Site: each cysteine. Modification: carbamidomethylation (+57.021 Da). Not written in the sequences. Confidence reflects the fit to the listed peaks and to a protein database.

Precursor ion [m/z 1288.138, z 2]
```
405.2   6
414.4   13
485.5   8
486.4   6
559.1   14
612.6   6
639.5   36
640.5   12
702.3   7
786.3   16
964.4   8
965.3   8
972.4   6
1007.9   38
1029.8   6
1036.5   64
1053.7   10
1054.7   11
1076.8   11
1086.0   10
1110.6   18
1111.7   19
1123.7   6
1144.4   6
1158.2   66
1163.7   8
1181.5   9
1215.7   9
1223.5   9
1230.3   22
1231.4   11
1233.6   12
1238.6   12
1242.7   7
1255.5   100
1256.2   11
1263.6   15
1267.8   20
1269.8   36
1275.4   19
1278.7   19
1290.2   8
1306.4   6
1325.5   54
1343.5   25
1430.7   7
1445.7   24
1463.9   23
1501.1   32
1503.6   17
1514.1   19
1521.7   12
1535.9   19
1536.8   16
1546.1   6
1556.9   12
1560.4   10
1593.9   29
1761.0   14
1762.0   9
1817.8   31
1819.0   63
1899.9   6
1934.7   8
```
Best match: no confident match

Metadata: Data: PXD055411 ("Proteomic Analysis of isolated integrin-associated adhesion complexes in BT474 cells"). Sample organism: Homo sapiens. Sample conditions: strain: BT474; material: isolated integrin-associated adhesion complexes. Instrument used: LTQ FT. Fragment m/z values are accurate only to about 0.5.